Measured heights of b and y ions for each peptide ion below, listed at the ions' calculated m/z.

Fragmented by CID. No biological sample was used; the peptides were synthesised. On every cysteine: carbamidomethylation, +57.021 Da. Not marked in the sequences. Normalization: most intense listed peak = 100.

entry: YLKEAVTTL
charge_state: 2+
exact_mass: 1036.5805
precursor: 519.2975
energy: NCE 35
peak_mz: [906.493, 874.524, 805.445, 761.440, 704.398, 633.345, 605.329, 534.292, 504.303, 453.750, 437.766, 433.266, 405.250, 403.226, 381.224, 352.703, 334.197, 277.155, 233.150]
rel_int: [31, 4, 49, 76, 100, 9, 26, 3, 8, 89, 3, 18, 9, 4, 3, 2, 44, 27, 35]
annotation: ["b8", "y8", "b7", "y7", "b6", "y6", "b5", "b4", "y5", "b8²⁺", "y8²⁺", "y4", "b3", "b7²⁺", "y7²⁺", "b6²⁺", "y3", "b2", "y2"]

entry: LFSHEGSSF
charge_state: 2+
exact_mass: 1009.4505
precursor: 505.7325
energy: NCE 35
peak_mz: [897.374, 845.379, 758.347, 750.305, 671.315, 663.273, 614.293, 526.214, 485.251, 449.190, 423.193, 379.677, 375.656, 348.192, 340.150, 336.161, 332.140, 261.160, 253.118, 243.129, 166.086]
rel_int: [11, 50, 32, 100, 7, 4, 8, 5, 11, 10, 25, 4, 2, 4, 18, 1, 1, 27, 23, 2, 35]
annotation: ["y8", "b8", "b7", "y7", "b6", "y6", "b5", "y5", "b4", "y8²⁺", "b8²⁺", "b7²⁺", "y7²⁺", "b3", "y3", "b6²⁺", "y6²⁺", "b2", "y2", "b4²⁺", "y1"]

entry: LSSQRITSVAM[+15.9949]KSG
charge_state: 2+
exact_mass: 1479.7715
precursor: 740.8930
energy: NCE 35
peak_mz: [1190.620, 1043.584, 972.547, 873.479, 796.387, 786.447, 703.377, 695.339, 685.399, 684.351, 659.861, 640.835, 608.307, 595.814, 572.315, 533.290, 509.239, 438.202, 291.166]
rel_int: [59, 64, 100, 18, 5, 36, 73, 27, 55, 9, 23, 14, 18, 14, 14, 9, 23, 14, 14]
annotation: ["b11", "b10", "b9", "b8", "y8", "b7", "b13²⁺", "y7", "b6", "y13²⁺", "b12²⁺", "y12²⁺", "y6", "b11²⁺", "b5", "y10²⁺", "y5", "y4", "y3"]

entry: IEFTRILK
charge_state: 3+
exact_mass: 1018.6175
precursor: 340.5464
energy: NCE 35
peak_mz: [453.774, 390.202, 389.253, 380.721, 324.179, 315.719, 243.134]
rel_int: [50, 6, 100, 2, 2, 2, 17]
annotation: ["y7²⁺", "b3", "y6²⁺", "b6²⁺", "b5²⁺", "y5²⁺", "b2"]

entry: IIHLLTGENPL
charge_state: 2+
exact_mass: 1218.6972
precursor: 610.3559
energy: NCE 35
peak_mz: [1088.610, 993.536, 991.557, 877.514, 856.477, 748.472, 743.393, 691.450, 630.309, 590.402, 553.814, 544.809, 529.262, 497.272, 496.282, 477.318, 472.240, 439.261, 364.234, 343.198, 229.155, 227.175]
rel_int: [1, 5, 100, 31, 2, 3, 3, 15, 19, 24, 11, 36, 8, 5, 11, 7, 1, 1, 5, 13, 49, 1]
annotation: ["b10", "y9", "b9", "b8", "y8", "b7", "y7", "b6", "y6", "b5", "y10²⁺", "b10²⁺", "y5", "y9²⁺", "b9²⁺", "b4", "y4", "b8²⁺", "b3", "y3", "y2", "b2"]

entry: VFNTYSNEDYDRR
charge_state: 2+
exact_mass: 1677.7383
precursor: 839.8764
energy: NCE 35
peak_mz: [1504.634, 1432.609, 1348.533, 1318.566, 1233.506, 1217.518, 1070.443, 1054.455, 967.423, 955.416, 853.380, 826.373, 790.342, 752.821, 724.337, 716.808, 712.330, 659.787, 625.298, 609.310, 527.731, 484.215, 462.235, 446.247, 427.194, 361.187, 331.220, 247.144]
rel_int: [24, 1, 39, 2, 4, 6, 33, 15, 5, 15, 3, 5, 26, 2, 30, 38, 6, 22, 14, 90, 9, 3, 10, 4, 1, 9, 100, 4]
annotation: ["b12", "y11", "b11", "y10", "b10", "y9", "b9", "y8", "y7", "b8", "y6", "b7", "y12²⁺", "b12²⁺", "y5", "y11²⁺", "b6", "y10²⁺", "b5", "y4", "y8²⁺", "y7²⁺", "b4", "y3", "y6²⁺", "b3", "y2", "b2"]

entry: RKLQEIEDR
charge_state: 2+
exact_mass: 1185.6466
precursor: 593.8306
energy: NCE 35
peak_mz: [1030.553, 1012.542, 902.458, 897.515, 789.374, 768.473, 661.315, 655.389, 532.273, 526.346, 515.780, 506.775, 451.733, 449.261, 419.188, 398.287, 384.740, 331.161, 290.146, 285.203, 175.119]
rel_int: [21, 94, 11, 100, 5, 10, 3, 26, 28, 5, 12, 6, 2, 1, 2, 1, 2, 2, 62, 2, 21]
annotation: ["y8", "b8", "y7", "b7", "y6", "b6", "y5", "b5", "y4", "b4", "y8²⁺", "b8²⁺", "y7²⁺", "b7²⁺", "y3", "b3", "b6²⁺", "y5²⁺", "y2", "b2", "y1"]

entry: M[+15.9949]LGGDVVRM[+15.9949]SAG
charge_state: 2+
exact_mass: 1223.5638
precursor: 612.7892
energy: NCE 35
peak_mz: [1077.536, 991.470, 964.452, 907.430, 850.409, 844.435, 735.382, 688.333, 636.313, 589.265, 575.273, 539.755, 539.271, 537.245, 496.239, 490.197, 482.729, 454.219, 425.708, 422.721, 381.144, 375.170, 318.148, 261.127, 234.108]
rel_int: [3, 6, 42, 13, 3, 9, 13, 17, 18, 23, 100, 45, 12, 36, 16, 17, 4, 3, 3, 3, 4, 1, 3, 12, 1]
annotation: ["y11", "b9", "y10", "y9", "y8", "b8", "y7", "b7", "y6", "b6", "b11²⁺", "b10²⁺", "y11²⁺", "y5", "b9²⁺", "b5", "y10²⁺", "y9²⁺", "y8²⁺", "b8²⁺", "y4", "b4", "b3", "b2", "y3"]

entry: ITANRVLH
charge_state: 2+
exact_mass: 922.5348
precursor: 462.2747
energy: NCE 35
peak_mz: [810.458, 768.473, 709.410, 655.389, 638.373, 556.320, 524.330, 405.733, 400.219, 384.740, 368.229, 355.209, 328.198, 278.664, 269.161, 262.669, 215.139, 156.077]
rel_int: [11, 100, 47, 23, 13, 8, 3, 55, 3, 10, 7, 22, 2, 1, 15, 1, 8, 59]
annotation: ["y7", "b7", "y6", "b6", "y5", "b5", "y4", "y7²⁺", "b4", "b7²⁺", "y3", "y6²⁺", "b6²⁺", "b5²⁺", "y2", "y4²⁺", "b2", "y1"]

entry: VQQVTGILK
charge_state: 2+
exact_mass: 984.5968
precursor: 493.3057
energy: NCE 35
peak_mz: [839.499, 758.477, 726.414, 630.419, 556.309, 531.350, 455.261, 443.771, 430.302, 379.742, 373.281, 356.193, 260.197, 228.134, 147.113]
rel_int: [4, 100, 4, 23, 2, 15, 6, 15, 7, 2, 2, 10, 5, 37, 1]
annotation: ["b8", "y7", "b7", "y6", "b5", "y5", "b4", "y8²⁺", "y4", "y7²⁺", "y3", "b3", "y2", "b2", "y1"]